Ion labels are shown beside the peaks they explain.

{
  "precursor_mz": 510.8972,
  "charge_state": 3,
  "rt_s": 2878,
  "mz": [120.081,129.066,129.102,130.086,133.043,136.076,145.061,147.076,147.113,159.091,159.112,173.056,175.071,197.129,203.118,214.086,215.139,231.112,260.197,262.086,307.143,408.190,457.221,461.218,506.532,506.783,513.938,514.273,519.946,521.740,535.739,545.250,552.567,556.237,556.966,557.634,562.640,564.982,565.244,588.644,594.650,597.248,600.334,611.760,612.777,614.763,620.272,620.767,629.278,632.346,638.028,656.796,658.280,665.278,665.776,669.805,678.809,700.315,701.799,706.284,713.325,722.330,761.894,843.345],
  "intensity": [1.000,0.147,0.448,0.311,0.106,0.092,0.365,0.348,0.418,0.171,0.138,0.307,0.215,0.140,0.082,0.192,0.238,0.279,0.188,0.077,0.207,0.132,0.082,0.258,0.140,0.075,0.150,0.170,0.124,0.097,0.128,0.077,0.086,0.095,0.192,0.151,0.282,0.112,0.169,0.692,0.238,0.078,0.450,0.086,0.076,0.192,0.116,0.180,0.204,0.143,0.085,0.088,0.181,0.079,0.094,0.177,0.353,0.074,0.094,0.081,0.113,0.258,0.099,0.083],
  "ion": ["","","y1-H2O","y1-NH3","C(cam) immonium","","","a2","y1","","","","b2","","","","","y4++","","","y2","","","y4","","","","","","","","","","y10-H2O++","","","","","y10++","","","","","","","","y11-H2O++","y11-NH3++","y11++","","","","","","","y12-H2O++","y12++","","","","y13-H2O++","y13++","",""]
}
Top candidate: SSVQTLSTVEPGC[Carbamidomethyl]K plus a calcium ion in place of two protons (+37.947 Da), site not determined (probable, 90%)
From protein: Ankyrin repeat domain-containing protein 17 isoform X1 (LOC113496677, A0A7E5VUF2)
Location: 1898-1911
Observed mass: 1529.670 Da

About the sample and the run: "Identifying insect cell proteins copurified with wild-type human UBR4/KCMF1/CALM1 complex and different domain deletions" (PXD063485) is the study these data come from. In terms of species, the sample is from Trichoplusia ni. Sample details: strain: High Five cells; material: purified recombinant human UBR4/KCMF1/CALM1 complex with copurified insect proteins; extract: HisTrap affinity and size-exclusion purification. Proteins were proteolysed with trypsin. Precursors were fragmented using HCD; instrument: Orbitrap Exploris 480.